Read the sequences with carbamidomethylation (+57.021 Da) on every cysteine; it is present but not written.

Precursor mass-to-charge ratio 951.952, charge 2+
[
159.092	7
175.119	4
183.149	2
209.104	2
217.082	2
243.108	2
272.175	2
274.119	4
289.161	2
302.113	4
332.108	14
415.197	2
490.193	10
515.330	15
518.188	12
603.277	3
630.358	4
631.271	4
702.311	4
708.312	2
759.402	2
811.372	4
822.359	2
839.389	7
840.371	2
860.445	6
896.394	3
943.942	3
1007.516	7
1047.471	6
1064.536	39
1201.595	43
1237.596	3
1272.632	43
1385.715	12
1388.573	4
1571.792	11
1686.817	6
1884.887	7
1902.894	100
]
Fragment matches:
ion	m/z
imm. W	159.092
y1	175.119
int. AH	209.104
b2	217.082
int. DW-CO	274.119
y2	289.161
int. DW	302.113
b3	332.108
int. DWI	415.197
a4	490.193
y4	515.330
b4	518.188
a5	603.277
y5	630.358
b5	631.271
b6	702.311
y6	759.402
y7	860.445
b8	896.394
y8	1007.516
y9	1064.536
y10	1201.595
y11	1272.632
y12	1385.715
b12	1388.573
y13	1571.792
y14	1686.817
parent	1902.894
Candidate: SEDWIAHGFTEDLINR, 99%
Modifications: none
Elemental formula: C84H123N23O28
Explained intensity: 90%
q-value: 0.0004
Neutral mass: 1901.889 Da

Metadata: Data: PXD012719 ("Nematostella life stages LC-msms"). In terms of species, the sample is from Nematostella vectensis. Protease for the digest: trypsin. Which instrument? Q Exactive. Fragments with a clear isotope pattern were recalculated as singly charged ions.